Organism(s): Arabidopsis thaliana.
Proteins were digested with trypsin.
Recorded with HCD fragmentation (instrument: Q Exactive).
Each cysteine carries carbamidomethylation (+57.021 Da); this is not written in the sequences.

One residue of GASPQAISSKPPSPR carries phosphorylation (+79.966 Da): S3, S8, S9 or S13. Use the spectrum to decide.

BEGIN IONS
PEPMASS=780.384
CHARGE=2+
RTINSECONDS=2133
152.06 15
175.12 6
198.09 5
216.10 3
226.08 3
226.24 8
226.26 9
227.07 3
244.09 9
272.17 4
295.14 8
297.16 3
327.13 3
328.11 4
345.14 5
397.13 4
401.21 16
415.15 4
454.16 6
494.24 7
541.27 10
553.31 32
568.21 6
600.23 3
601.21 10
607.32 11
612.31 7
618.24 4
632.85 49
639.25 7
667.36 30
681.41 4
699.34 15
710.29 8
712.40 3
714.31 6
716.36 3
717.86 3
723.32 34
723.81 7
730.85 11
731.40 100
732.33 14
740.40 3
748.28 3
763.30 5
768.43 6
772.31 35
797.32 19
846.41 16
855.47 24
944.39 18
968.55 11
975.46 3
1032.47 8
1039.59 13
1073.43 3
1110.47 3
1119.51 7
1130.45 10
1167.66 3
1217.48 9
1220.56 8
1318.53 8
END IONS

What is seen for y12^2+ at 632.85, y8 at 855.47 and y10 at 1039.59 fits S3 and does not fit S8. Modification at S3 explains y12^2+ at 632.85, y8 at 855.47 and y10 at 1039.59; modification at S9 does not. Putting the modification on S3 matches y5 at 553.31, y12^2+ at 632.85 and y8 at 855.47; putting it on S13 does not. The modification is assigned to S3: GAS(ph)PQAISSKPPSPR.

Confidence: 0.99
Assigned peaks:
ion	m/z
y1	175.12
y2	272.17
y5	553.31
y6	681.41
y7	768.43
y8	855.47
y9	968.55
y10	1039.59
y11	1167.66
y12^2+	632.85
y13^2+	716.36
y13-H3PO4^2+	667.36
b3-H3PO4	198.09
b4-H3PO4	295.14
b6-H3PO4	494.24
b7-H3PO4	607.32
precursor-H3PO4^2+	731.40
internal PQA	297.16